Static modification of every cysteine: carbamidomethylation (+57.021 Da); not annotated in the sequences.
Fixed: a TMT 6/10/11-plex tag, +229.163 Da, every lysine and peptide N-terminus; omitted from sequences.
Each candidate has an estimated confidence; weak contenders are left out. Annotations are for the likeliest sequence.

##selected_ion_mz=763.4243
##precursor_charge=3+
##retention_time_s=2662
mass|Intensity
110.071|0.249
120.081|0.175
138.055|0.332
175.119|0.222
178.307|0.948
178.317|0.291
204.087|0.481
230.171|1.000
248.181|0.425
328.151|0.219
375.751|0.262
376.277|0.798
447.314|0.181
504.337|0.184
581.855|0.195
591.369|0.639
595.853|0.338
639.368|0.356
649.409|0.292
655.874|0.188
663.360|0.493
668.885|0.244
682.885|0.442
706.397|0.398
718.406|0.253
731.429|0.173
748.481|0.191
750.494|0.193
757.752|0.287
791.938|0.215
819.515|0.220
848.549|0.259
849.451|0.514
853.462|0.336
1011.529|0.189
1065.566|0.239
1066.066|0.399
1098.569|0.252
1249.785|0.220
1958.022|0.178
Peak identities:
m/z 120.081: imm. F
m/z 230.171: intact tag
m/z 375.751: b2++
m/z 376.277: y1
m/z 447.314: y2
m/z 504.337: y3
m/z 591.369: y4
m/z 595.853: b6++
m/z 639.368: b7++
m/z 682.885: b8++
m/z 718.406: b9++
m/z 750.494: b2
m/z 791.938: b10++
Candidate sequences:
1. YKPSQQSSAFNSGAK via the M+1 peak [0.90]
PTMs: only the fixed ones
Elemental formula: C93[13C]12H166N23[15N]3O30
Theoretical neutral mass: 2286.2577 Da
Bonds covered: 10 of 14
Precursor neutral mass: 2287.251 Da (M+1 peak)

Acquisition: The sample was sourced from Arabidopsis thaliana. Proteins were subjected to digestion with trypsin. Acquired on Orbitrap Fusion Lumos with HCD.